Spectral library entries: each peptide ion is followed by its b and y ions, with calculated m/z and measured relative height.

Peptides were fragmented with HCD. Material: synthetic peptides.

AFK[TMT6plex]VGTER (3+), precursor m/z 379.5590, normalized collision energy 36
175.1190	92	y1
219.1128	19	b2
288.6890	5	b3++
304.1616	9	y2
405.2092	16	y3
459.7821	68	y6++
462.2307	100	y4
533.3163	20	y7++
561.2991	45	y5
576.3707	42	b3

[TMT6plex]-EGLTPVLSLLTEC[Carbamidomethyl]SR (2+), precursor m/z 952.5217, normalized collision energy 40
175.1190	37	y1
262.1510	19	y2
359.2128	70	b1
416.2343	100	b2
422.1816	41	y3
529.3184	96	b3
551.2242	12	y4
630.3660	90	b4
652.2719	12	y5
765.3560	12	y6
826.4872	37	b6
878.4400	14	y7
939.5712	14	b7
965.4720	26	y8
1026.6033	16	b8
1078.5562	19	y9
1274.6772	65	y11
1375.7250	16	y12
1545.8304	17	y14

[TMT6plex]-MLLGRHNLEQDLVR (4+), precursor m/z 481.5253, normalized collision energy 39
175.1190	37	y1
274.1874	21	y2
313.1916	5	b6+++
351.2059	24	b7+++
361.2107	19	b1
387.2714	42	y3
388.9006	3	b8+++
400.7543	29	b5++
431.9148	4	b9+++
469.2838	56	b6++
474.2948	26	b2
474.6010	1	b10+++
502.2984	33	y4
526.3052	100	b7++
582.8473	13	b8++
587.3788	4	b3
630.3569	28	y5
640.3469	1	y10++
644.4003	3	b4
647.3686	14	b9++
668.8577	3	y11++
711.3979	1	b10++
759.3995	9	y6
768.9113	4	b11++
800.5014	4	b5

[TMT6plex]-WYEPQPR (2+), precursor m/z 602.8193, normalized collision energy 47
175.1190	29	y1
272.1717	52	y2
400.2303	3	y3
416.2495	60	b1
497.2831	100	y4
579.3129	50	b2
626.3256	3	y5
708.3555	53	b3
789.3890	10	y6
805.4082	3	b4
933.4668	2	b5

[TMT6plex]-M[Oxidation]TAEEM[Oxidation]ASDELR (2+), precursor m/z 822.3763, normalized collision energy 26
175.1190	37	y1
288.2030	99	y2
377.2056	33	b1
417.2456	100	y3
478.2533	12	b2
532.2725	4	y4
549.2904	12	b3
619.3046	7	y5
678.3330	26	b4
690.3417	12	y6
807.3756	26	b5
837.3771	21	y7
954.4110	5	b6
966.4197	19	y8
1025.4481	7	b7
1095.4623	8	y9
1112.4801	4	b8
1166.4994	25	y10
1227.5071	41	b9
1267.5471	27	y11
1356.5497	33	b10
1469.6338	12	b11

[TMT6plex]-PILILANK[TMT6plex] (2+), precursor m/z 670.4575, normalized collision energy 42
327.2230	8	b1
376.2757	36	y1
440.3070	91	b2
490.3187	36	y2
553.3911	100	b3
561.3558	48	y3
666.4752	49	b4
674.4398	42	y4
779.5592	21	b5
787.5239	21	y5
850.5963	9	b6
900.6080	14	y6
964.6393	2	b7
1013.6920	4	y7

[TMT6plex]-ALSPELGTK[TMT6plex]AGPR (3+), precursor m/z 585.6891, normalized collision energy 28
175.1190	6	y1
301.2073	13	b1
329.1932	4	y3
400.2303	4	y4
414.2914	10	b2
458.2823	8	y7++
501.3234	16	b3
514.8243	100	y8++
579.3456	6	y9++
627.8720	18	y10++
671.3880	21	y11++
678.4186	16	b9++
713.9371	21	b10++
727.4188	45	b5
727.9301	22	y12++
742.4479	20	b11++
790.9742	7	b12++
915.5573	4	y7

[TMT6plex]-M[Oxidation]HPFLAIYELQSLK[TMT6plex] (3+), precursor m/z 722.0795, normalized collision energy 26
352.7289	3	y4++
376.2757	41	y1
379.6965	8	b4++
409.2709	3	y5++
436.2385	19	b5++
471.7571	77	b6++
489.3598	33	y2
528.2991	54	b7++
555.3239	2	y7++
576.3918	67	y3
609.8307	26	b8++
674.3521	100	b9++
704.4504	54	y4
730.8941	28	b10++
758.3857	3	b4
794.9234	21	b11++
817.5345	25	y5
838.4394	10	b12++
871.4698	4	b5
894.5165	1	y13++
942.5069	9	b6
946.5771	16	y6
1055.5909	13	b7
1109.6404	16	y7
1218.6543	3	b8
1222.7245	3	y8
1293.7616	2	y9
1347.6969	5	b9
1460.7809	3	b10